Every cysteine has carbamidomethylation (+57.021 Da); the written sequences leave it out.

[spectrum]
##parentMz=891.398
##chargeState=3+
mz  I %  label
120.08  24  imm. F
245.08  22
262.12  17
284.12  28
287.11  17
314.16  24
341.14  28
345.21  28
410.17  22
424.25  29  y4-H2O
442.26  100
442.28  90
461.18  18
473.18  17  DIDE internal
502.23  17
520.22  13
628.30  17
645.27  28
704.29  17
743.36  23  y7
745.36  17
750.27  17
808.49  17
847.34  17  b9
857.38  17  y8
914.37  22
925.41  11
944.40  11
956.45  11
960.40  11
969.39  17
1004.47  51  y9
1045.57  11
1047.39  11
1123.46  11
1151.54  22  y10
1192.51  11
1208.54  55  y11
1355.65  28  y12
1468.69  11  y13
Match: (+42.01)-ASTGSQASDIDEIFGFFNDGEPPTK
How sure: 90%
PTMs: acetylation on the N-terminus | Formula: C117H170N28O44 | Matched intensity: 31% | Bonds covered: 8 of 24 | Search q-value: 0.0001 | Species: Homo sapiens | Order not shown by the fragments: A1-D9, I10-E12, D19-K25

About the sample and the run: The sample was sourced from Homo sapiens. Recorded for this sample: strain: induced pluripotent stem cell line 606A1, passage 46; material: cell lysate. Proteins were subjected to digestion with trypsin. Mass spectrometer used: TripleTOF 5600.